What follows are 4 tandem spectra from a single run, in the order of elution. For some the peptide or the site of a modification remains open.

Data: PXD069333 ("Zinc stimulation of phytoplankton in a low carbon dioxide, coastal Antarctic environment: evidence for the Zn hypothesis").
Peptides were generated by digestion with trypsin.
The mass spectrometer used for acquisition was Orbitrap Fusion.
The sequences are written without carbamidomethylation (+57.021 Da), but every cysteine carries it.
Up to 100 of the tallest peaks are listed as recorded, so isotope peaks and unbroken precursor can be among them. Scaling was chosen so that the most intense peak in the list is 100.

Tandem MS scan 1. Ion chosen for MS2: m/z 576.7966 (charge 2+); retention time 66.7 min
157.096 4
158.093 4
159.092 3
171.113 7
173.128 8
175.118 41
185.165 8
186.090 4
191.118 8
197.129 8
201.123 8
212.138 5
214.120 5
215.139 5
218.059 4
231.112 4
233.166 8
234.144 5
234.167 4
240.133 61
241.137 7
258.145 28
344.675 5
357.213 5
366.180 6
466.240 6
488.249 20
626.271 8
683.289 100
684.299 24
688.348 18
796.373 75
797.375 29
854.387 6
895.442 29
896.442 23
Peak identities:
mz,ion
683.289,y6
796.373,y7
240.133,b3-H2O
175.118,y1
797.375,y7 13C
895.442,y8
258.145,b3
896.442,y8 13C
626.271,y5
173.128,int TV-CO
201.123,int TV
241.137,b3-H2O 13C
171.113,int LG
466.240,y4
357.213,b4
158.093,y1-NH3
218.059,int GC
Likeliest peptide: GTVVLGCGAYR (very strong, 99%)
Backbone bonds with an ion: 6 of 10 | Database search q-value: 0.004

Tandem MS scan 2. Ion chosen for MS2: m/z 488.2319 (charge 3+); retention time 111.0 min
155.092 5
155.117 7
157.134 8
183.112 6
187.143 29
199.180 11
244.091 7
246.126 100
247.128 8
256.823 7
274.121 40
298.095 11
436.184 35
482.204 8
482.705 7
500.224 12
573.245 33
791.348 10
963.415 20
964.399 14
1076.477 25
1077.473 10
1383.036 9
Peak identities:
mz,ion
246.126,a2
274.121,b2
436.184,y3
573.245,y4
1076.477,y9
298.095,int HC
1077.473,y9 13C
791.348,y6
247.128,a2 13C
482.204,y8 2+
482.705,y8 2+ 13C
244.091,int GDA
Likeliest peptide: ICILGDAFHCEK (very strong, 99%)
Backbone bonds with an ion: 6 of 11 | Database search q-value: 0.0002

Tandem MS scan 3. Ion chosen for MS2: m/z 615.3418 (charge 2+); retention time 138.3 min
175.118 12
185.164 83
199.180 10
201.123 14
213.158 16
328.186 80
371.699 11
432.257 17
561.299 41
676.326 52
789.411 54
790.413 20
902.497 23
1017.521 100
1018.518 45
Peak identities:
mz,ion
1017.521,y9
185.164,a2
328.186,b3
789.411,y7
676.326,y6
1018.518,y9 13C
561.299,y5
902.497,y8
790.413,y7 13C
432.257,y4
213.158,b2
175.118,y1
Likeliest peptide: LVDLLDEAVSR (very strong, 99%)
Backbone bonds with an ion: 7 of 10 | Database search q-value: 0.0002

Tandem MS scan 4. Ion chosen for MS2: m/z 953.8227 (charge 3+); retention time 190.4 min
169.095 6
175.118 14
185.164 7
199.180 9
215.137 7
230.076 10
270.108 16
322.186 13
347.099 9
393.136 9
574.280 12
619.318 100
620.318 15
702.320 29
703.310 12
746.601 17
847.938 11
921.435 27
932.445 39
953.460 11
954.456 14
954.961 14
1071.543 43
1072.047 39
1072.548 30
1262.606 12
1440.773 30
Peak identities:
mz,ion
1071.543,y20 2+
1072.047,y20 2+ 13C
932.445,y8
1072.548,y20 2+ 13C2
1440.773,y13
270.108,int PGD
175.118,y1
322.186,y2
230.076,int DN
393.136,int DNY
199.180,a2
169.095,int PA
Likeliest peptide: LLDNYVPGDIGFDPLGLKPTDPAEFR (weak, 60%)